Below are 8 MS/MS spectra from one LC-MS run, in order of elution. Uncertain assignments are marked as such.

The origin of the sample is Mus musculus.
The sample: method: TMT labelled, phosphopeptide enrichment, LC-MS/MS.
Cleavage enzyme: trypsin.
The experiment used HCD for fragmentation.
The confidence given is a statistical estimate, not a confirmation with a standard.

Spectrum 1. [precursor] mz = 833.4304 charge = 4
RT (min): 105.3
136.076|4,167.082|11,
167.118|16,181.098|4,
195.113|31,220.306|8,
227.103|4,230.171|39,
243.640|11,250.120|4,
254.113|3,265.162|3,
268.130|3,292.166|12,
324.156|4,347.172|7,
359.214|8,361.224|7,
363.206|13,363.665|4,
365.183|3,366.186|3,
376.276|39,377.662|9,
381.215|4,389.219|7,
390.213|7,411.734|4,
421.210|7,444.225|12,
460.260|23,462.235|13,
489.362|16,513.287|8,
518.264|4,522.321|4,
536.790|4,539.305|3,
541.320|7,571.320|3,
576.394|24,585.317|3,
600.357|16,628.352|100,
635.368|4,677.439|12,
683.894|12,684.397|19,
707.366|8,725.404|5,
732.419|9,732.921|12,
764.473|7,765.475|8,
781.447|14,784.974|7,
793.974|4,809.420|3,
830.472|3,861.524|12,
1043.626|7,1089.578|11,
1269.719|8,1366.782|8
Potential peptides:
* [TMT6plex]-ETPAPPPST[Phospho]PPPPPPPPPEIS[Phospho]PSTSLK[TMT6plex]: 70%
* [TMT6plex]-ETPAPPPS[Phospho]TPPPPPPPPPEIS[Phospho]PSTSLK[TMT6plex]: 25%
Fragment ions, taking the likeliest candidate: {"376.276": "y1", "489.362": "y2", "576.394": "y3", "677.439": "y4", "764.473": "y5", "861.524": "y6", "359.214": "b1", "460.260": "b2", "628.352": "b4", "725.404": "b5", "1043.626": "y8-H3PO4", "522.321": "y8-H3PO4++", "1269.719": "y10-H3PO4", "635.368": "y10-H3PO4++", "1366.782": "y11-H3PO4", "683.894": "y11-H3PO4++", "732.419": "y12-H3PO4++", "539.305": "b3-H2O", "1089.578": "b9-H3PO4", "600.357": "a4", "167.118": "int. PP-CO", "195.113": "int. PP", "227.103": "int. PE", "292.166": "int. PPP", "324.156": "int. PPE", "363.206": "int. PAPP", "389.219": "int. PPPP", "421.210": "int. PPPE", "518.264": "int. PPPPE", "230.171": "whole tag", "684.397": "y11-H3PO4++ isotope", "732.921": "y12-H3PO4++ isotope"}

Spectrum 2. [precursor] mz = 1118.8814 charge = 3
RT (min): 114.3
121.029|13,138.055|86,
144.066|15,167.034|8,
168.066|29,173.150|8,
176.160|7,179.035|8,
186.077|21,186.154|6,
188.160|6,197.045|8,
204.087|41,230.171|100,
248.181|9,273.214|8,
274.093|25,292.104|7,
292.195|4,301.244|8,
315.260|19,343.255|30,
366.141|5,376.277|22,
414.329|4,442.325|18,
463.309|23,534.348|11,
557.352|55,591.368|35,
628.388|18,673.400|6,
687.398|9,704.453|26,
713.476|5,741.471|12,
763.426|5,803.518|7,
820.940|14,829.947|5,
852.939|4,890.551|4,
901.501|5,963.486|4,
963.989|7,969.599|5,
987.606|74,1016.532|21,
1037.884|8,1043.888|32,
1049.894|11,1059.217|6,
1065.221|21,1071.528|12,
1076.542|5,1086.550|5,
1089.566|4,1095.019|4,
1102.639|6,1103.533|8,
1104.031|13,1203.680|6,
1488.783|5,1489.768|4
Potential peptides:
* [TMT6plex]-LVDAIC[Carbamidomethyl]DK[TMT6plex]M[Oxidation]S[Phospho]DSM[Oxidation]DTDPSVLGASK[TMT6plex]: 85%
* [TMT6plex]-LVDAIC[Carbamidomethyl]DK[TMT6plex]M[Oxidation]SDS[Phospho]M[Oxidation]DTDPSVLGASK[TMT6plex]: 10%
Fragment ions, taking the likeliest candidate: {"376.277": "y1", "463.309": "y2", "534.348": "y3", "591.368": "y4", "704.453": "y5", "803.518": "y6", "890.551": "y7", "987.606": "y8", "1102.639": "y9", "1203.680": "y10", "343.255": "b1", "442.325": "b2", "557.352": "b3", "628.388": "b4", "741.471": "b5", "901.501": "b6", "1016.532": "b7", "687.398": "b8++", "969.599": "y8-H2O", "1488.783": "y13-CH4SO", "852.939": "b11-H3PO4++", "315.260": "a1", "414.329": "a2", "713.476": "a5", "230.171": "whole tag"}

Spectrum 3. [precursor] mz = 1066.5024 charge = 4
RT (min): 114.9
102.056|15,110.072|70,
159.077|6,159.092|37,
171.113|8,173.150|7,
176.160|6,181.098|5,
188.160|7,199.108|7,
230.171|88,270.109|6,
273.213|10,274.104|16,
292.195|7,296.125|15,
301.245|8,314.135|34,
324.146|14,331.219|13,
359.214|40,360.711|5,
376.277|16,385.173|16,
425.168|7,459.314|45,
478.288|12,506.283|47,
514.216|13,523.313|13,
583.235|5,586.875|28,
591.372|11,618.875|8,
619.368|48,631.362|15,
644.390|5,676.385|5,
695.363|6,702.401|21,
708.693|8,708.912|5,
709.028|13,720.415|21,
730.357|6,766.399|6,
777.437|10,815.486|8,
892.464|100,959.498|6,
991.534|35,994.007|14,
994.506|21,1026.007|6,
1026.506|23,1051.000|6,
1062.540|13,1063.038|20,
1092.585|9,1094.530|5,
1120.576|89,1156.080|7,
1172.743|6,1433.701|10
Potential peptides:
* [TMT6plex]-EFITGDVEPTDAESAWHS[Phospho]ENEEEDK[TMT6plex]LAGDM[Oxidation]K[TMT6plex]: 90%
* [TMT6plex]-EFITGDVEPTDAES[Phospho]AWHSENEEEDK[TMT6plex]LAGDM[Oxidation]K[TMT6plex]: 5%
Fragment ions, taking the likeliest candidate: {"376.277": "y1", "523.313": "y2", "695.363": "y4", "766.399": "y5", "618.875": "y7++", "676.385": "y8++", "359.214": "b1", "506.283": "b2", "619.368": "b3", "720.415": "b4", "777.437": "b5", "892.464": "b6", "991.534": "b7", "1120.576": "b8", "1433.701": "b11", "459.314": "y2-CH4SO", "631.362": "y4-CH4SO", "815.486": "y6-CH4SO", "1172.743": "y7-CH4SO", "586.875": "y7-CH4SO++", "644.390": "y8-CH4SO++", "1026.007": "y14-H3PO4++", "1094.530": "y15-H3PO4++", "702.401": "b4-H2O", "331.219": "a1", "478.288": "a2", "591.372": "a3", "1092.585": "a8", "159.077": "int. TG", "171.113": "int. PT-CO", "181.098": "int. PT-H2O", "199.108": "int. PT", "274.104": "int. TGD", "296.125": "int. PTD-H2O", "314.135": "int. PTD", "324.146": "int. WH", "385.173": "int. PTDA", "514.216": "int. PTDAE", "102.056": "Imm-E", "110.072": "Imm-H", "159.092": "Imm-W", "230.171": "whole tag"}

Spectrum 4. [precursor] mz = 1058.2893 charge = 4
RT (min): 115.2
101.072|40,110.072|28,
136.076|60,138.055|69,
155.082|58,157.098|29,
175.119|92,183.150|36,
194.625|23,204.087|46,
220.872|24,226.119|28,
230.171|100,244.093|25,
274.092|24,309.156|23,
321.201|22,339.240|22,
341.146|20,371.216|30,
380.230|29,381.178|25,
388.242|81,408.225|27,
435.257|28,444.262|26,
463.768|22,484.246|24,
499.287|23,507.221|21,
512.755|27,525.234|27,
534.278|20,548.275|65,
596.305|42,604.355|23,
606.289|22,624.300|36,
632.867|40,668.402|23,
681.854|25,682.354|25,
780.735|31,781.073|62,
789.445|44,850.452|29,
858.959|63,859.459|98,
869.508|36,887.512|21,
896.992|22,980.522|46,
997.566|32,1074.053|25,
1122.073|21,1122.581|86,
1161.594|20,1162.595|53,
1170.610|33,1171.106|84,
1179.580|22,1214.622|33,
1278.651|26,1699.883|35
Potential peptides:
* [TMT6plex]-VSRS[Phospho]LDGAPIGVVDQSPPGEGSVPGPGVISYTTIQDGRR: 55%
* [TMT6plex]-VS[Phospho]RSLDGAPIGVVDQSPPGEGSVPGPGVISYTTIQDGRR: 35%
Fragment ions, taking the likeliest candidate: {"175.119": "y1", "388.242": "y3", "194.625": "y3++", "858.959": "y16++", "980.522": "y19++", "1122.073": "y22++", "1170.610": "y23++", "780.735": "y23+++", "484.246": "b6++", "512.755": "b7++", "548.275": "b8++", "681.854": "b11++", "371.216": "y3-NH3", "1179.580": "y10-NH3", "1699.883": "y16-NH3", "850.452": "y16-NH3++", "1161.594": "y23-H2O++", "321.201": "b4-H3PO4++", "869.508": "b6-H3PO4", "435.257": "b6-H3PO4++", "463.768": "b7-H3PO4++", "997.566": "b8-H3PO4", "499.287": "b8-H3PO4++", "604.355": "b10-H3PO4++", "632.867": "b11-H3PO4++", "789.445": "b14-H3PO4++", "896.992": "b16-H3PO4++", "155.082": "int. PG", "157.098": "int. GV", "226.119": "int. GAP", "244.093": "int. DQ", "309.156": "int. PGPG", "341.146": "int. DGAP", "381.178": "int. PPGE", "408.225": "int. PGPGV", "525.234": "int. PPGEGS", "101.072": "Imm-Q", "136.076": "Imm-Y", "230.171": "whole tag", "682.354": "b11++ isotope", "781.073": "y23+++ isotope", "859.459": "y16++ isotope", "1171.106": "y23++ isotope"}

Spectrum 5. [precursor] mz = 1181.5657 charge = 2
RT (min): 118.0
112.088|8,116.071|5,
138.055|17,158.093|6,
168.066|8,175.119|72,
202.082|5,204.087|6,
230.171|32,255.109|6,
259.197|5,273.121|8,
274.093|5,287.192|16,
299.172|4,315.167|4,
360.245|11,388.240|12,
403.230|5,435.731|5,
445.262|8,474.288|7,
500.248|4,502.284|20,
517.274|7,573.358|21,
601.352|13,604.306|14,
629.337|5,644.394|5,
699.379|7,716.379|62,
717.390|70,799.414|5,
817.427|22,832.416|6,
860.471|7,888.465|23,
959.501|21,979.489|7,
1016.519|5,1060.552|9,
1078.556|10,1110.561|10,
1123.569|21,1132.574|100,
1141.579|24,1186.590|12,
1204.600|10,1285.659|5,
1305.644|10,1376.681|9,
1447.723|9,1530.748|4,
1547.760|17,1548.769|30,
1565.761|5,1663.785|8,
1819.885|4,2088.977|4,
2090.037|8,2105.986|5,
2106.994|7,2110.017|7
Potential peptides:
* [TMT6plex]-GTGGVDTAATGS[Phospho]VFDISNLDR: 99%
Fragment ions: {"175.119": "y1", "403.230": "y3", "517.274": "y4", "604.306": "y5", "717.390": "y6", "832.416": "y7", "979.489": "y8", "1078.556": "y9", "287.192": "b1", "388.240": "b2", "445.262": "b3", "502.284": "b4", "601.352": "b5", "716.379": "b6", "817.427": "b7", "888.465": "b8", "959.501": "b9", "1060.552": "b10", "158.093": "y1-NH3", "273.121": "y2-NH3", "500.248": "y4-NH3", "699.379": "y6-H2O", "1204.600": "y11-H3PO4", "1305.644": "y12-H3PO4", "1376.681": "y13-H3PO4", "1447.723": "y14-H3PO4", "1548.769": "y15-H3PO4", "1663.785": "y16-H3PO4", "1819.885": "y18-H3PO4", "799.414": "b7-H2O", "1186.590": "b12-H3PO4", "1285.659": "b13-H3PO4", "1547.760": "b15-H3PO4", "2090.037": "b20-H3PO4", "259.197": "a1", "360.245": "a2", "474.288": "a4", "573.358": "a5", "860.471": "a8", "1132.574": "p-H3PO4++", "202.082": "int. SN", "315.167": "int. ISN", "112.088": "Imm-R-NH3", "230.171": "whole tag"}

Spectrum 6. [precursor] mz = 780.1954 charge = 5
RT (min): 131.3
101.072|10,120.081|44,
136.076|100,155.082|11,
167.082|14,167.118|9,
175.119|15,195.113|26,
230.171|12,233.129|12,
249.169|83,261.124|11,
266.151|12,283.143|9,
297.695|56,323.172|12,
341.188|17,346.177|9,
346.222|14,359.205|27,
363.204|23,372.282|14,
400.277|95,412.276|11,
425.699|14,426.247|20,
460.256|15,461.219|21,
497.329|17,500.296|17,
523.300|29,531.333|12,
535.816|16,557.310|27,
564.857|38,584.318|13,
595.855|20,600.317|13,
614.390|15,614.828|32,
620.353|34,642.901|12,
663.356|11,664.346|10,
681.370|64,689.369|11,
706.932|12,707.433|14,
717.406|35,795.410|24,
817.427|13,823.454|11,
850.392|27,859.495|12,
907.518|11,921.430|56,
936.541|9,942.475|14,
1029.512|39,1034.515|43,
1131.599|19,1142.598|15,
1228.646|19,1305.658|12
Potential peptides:
* [TMT6plex]-GIPPPPQTAPPPPPAPYYFDSGPPPTFS[Phospho]PPPPPGR: 65%
* [TMT6plex]-GIPPPPQTAPPPPPAPYYFDSGPPPT[Phospho]FSPPPPPGR: 20%
* something unlisted: 15%
Fragment ions, taking the likeliest candidate: {"175.119": "y1", "426.247": "y4", "523.300": "y5", "620.353": "y6", "717.406": "y7", "359.205": "y7++", "400.277": "b2", "497.329": "b3", "1131.599": "y11-H3PO4", "1228.646": "y12-H3PO4", "614.828": "y12-H3PO4++", "663.356": "y13-H3PO4++", "372.282": "a2", "266.151": "int. APP", "323.172": "int. PPQ", "346.177": "int. PTF", "363.204": "int. APPP", "460.256": "int. PPPPA", "557.310": "int. PPPPPA", "101.072": "Imm-Q", "120.081": "Imm-F", "136.076": "Imm-Y", "230.171": "whole tag"}

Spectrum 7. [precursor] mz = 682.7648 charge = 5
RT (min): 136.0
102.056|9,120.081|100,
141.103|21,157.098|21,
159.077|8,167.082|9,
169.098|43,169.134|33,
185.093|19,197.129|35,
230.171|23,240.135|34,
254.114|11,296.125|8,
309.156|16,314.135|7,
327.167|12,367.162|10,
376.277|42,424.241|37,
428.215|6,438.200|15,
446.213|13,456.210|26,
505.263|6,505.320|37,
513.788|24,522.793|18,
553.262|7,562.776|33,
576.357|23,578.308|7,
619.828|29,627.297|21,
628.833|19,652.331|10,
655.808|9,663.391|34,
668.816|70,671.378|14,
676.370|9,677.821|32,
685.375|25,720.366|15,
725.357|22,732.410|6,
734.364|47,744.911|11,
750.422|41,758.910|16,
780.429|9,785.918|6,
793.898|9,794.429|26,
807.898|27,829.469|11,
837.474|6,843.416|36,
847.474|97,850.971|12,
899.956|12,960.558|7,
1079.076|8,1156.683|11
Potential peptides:
* [TMT6plex]-RRGSGS[Phospho]VDETLFALPAASEPVIPSSAEK[TMT6plex]: 70%
* [TMT6plex]-RRGS[Phospho]GSVDETLFALPAASEPVIPSSAEK[TMT6plex]: 30%
Fragment ions, taking the likeliest candidate: {"376.277": "y1", "505.320": "y2", "576.357": "y3", "663.391": "y4", "750.422": "y5", "847.474": "y6", "424.241": "y6++", "960.558": "y7", "1156.683": "y9", "505.263": "b7++", "562.776": "b8++", "627.297": "b9++", "677.821": "b10++", "734.364": "b11++", "807.898": "b12++", "843.416": "b13++", "899.956": "b14++", "732.410": "y5-H2O", "829.469": "y6-H2O", "513.788": "b8-H3PO4++", "578.308": "b9-H3PO4++", "628.833": "b10-H3PO4++", "668.816": "b10-H2O++", "685.375": "b11-H3PO4++", "725.357": "b11-H2O++", "758.910": "b12-H3PO4++", "794.429": "b13-H3PO4++", "850.971": "b14-H3PO4++", "141.103": "int. PA-CO", "157.098": "int. PS-CO", "159.077": "int. AS", "167.082": "int. PS-H2O", "169.098": "int. PA", "169.134": "int. PV-CO", "185.093": "int. PS", "197.129": "int. PV", "240.135": "int. PAA", "296.125": "int. SEP-H2O", "314.135": "int. SEP", "327.167": "int. PAAS", "456.210": "int. PAASE", "553.262": "int. PAASEP", "102.056": "Imm-E", "120.081": "Imm-F", "230.171": "whole tag"}

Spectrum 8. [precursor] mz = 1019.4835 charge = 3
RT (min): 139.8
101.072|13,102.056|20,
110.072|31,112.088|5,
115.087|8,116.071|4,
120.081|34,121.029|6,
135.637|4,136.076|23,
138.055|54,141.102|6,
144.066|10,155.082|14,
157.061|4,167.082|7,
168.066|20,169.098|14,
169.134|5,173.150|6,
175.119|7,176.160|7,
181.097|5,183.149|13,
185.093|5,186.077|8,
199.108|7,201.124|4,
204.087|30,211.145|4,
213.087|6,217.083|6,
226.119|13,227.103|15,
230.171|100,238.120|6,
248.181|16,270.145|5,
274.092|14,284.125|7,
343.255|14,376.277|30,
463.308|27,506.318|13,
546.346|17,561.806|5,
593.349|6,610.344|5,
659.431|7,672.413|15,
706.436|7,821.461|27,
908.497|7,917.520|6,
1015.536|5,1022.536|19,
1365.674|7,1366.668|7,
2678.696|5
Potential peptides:
* [TMT6plex]-LYSLDSNLDDVDS[Phospho]LTDEEIM[Oxidation]SK[TMT6plex]: 50%
* [TMT6plex]-LYSLDSNLDDVDSLT[Phospho]DEEIM[Oxidation]SK[TMT6plex]: 45%
Fragment ions, taking the likeliest candidate: {"376.277": "y1", "463.308": "y2", "610.344": "y3", "343.255": "b1", "506.318": "b2", "593.349": "b3", "706.436": "b4", "821.461": "b5", "908.497": "b6", "1022.536": "b7", "1365.674": "b10", "546.346": "y3-CH4SO", "659.431": "y4-CH4SO", "917.520": "y6-CH4SO", "102.056": "Imm-E", "136.076": "Imm-Y", "230.171": "whole tag", "1366.668": "b10 isotope"}